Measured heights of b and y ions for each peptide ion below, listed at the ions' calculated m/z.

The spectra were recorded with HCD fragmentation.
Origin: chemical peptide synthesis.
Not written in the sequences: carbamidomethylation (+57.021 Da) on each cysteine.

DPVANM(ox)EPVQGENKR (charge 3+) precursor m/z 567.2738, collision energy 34
'603.321' '100' [y5]
'731.379' '95' [y6]
'694.833' '93' [y12^2]
'213.087' '91' [b2]
'927.501' '86' [y8]
'464.254' '70' [y8^2]
'312.155' '68' [b3]
'659.314' '52' [y11^2]
'773.313' '39' [b7]
'175.119' '34' [y1]
'602.293' '33' [y10^2]
'744.367' '30' [y13^2]
'383.193' '27' [b4]
'417.257' '19' [y3]
'497.235' '15' [b5]
'644.271' '15' [b6]
'830.448' '15' [y7]
'1056.543' '14' [y9]
'366.193' '13' [y6^2]
'528.775' '12' [y9^2]
'546.299' '12' [y4]
'302.164' '9' [y5^2]
'303.214' '7' [y2]
'415.728' '4' [y7^2]
'209.132' '2' [y3^2]
'792.894' '2' [y14^2]
'969.435' '2' [b9]
'1203.579' '2' [y10]

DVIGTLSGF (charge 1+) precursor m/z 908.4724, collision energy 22
'686.372' '100' [b7]
'599.340' '95' [b6]
'694.377' '91' [y7]
'486.256' '80' [b5]
'743.393' '27' [b8]
'423.224' '23' [y4]
'524.271' '20' [y5]
'310.140' '14' [y3]
'328.187' '14' [b3]
'385.208' '9' [b4]
'215.103' '5' [b2]

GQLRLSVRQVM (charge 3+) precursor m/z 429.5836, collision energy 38
'551.332' '100' [y9^2]
'455.783' '97' [b8^2]
'150.058' '64' [y1]
'519.812' '41' [b9^2]
'186.087' '34' [b2]
'632.355' '20' [y5]
'533.286' '18' [y4]
'719.387' '18' [y6]
'832.471' '17' [y7]
'494.790' '14' [y8^2]
'455.272' '9' [b4]
'754.457' '7' [b7]
'249.127' '6' [y2]
'228.140' '5' [b4^2]
'267.147' '2' [y4^2]
'299.171' '2' [b3]
'910.558' '1' [b8]

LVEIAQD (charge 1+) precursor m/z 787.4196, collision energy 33
'342.202' '100' [b3]
'213.160' '67' [b2]
'262.103' '20' [y2]
'455.286' '14' [b4]
'333.140' '9' [y3]
'526.324' '5' [b5]
'446.225' '4' [y4]

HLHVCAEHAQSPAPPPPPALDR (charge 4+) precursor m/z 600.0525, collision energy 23
'719.836' '100' [b13^2]
'480.269' '52' [y9^2]
'512.577' '17' [b14^3]
'765.425' '17' [y7]
'668.373' '15' [y6]
'544.928' '12' [b15^3]
'862.478' '11' [y8]
'431.743' '9' [y8^2]
'383.216' '7' [y7^2]
'571.320' '7' [y5]
'635.791' '7' [b11^2]
'577.279' '4' [b16^3]
'592.275' '3' [b10^2]
'768.362' '3' [b14^2]
'251.150' '2' [b2]
'334.690' '2' [y6^2]
'684.317' '2' [b12^2]
'175.119' '1' [y1]
'424.198' '1' [b7^2]
'456.547' '1' [b12^3]
'959.531' '1' [y9]

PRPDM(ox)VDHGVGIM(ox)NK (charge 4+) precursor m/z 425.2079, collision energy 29
'578.297' '100' [y5]
'589.275' '72' [b11^2]
'511.230' '68' [b9^2]
'322.148' '60' [b8^3]
'254.161' '59' [b2]
'408.191' '48' [y3]
'341.156' '42' [b9^3]
'233.624' '39' [b4^2]
'466.241' '25' [b4]
'482.223' '23' [y13^3]
'482.719' '21' [b8^2]
'307.142' '20' [b5^2]
'534.257' '19' [y14^3]
'261.156' '18' [y2]
'734.387' '18' [y7]
'147.113' '17' [y1]
'414.189' '16' [b7^2]
'543.274' '16' [y10^2]
'645.817' '15' [b12^2]
'613.276' '13' [b5]
'827.372' '13' [b7]
'493.740' '12' [y9^2]
'677.365' '12' [y6]
'560.764' '11' [b10^2]
'436.226' '10' [y8^2]
'521.275' '10' [y4]
'616.792' '7' [y11^2]
'674.305' '4' [y12^2]
'712.345' '4' [b6]
'127.584' '2' [b2^2]
'289.652' '2' [y5^2]
'339.186' '2' [y6^2]
'374.178' '2' [b10^3]
'356.676' '1' [b6^2]

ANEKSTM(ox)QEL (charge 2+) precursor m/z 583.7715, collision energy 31
'186.087' '100' [b2]
'778.340' '94' [b7]
'132.102' '67' [y1]
'906.399' '53' [b8]
'315.130' '41' [b3]
'389.674' '33' [b7^2]
'518.224' '30' [b9^2]
'852.413' '29' [y7]
'631.305' '27' [b6]
'453.703' '25' [b8^2]
'981.456' '24' [y8]
'1035.441' '22' [b9]
'530.257' '18' [b5]
'389.203' '15' [y3]
'261.145' '14' [y2]
'443.225' '10' [b4]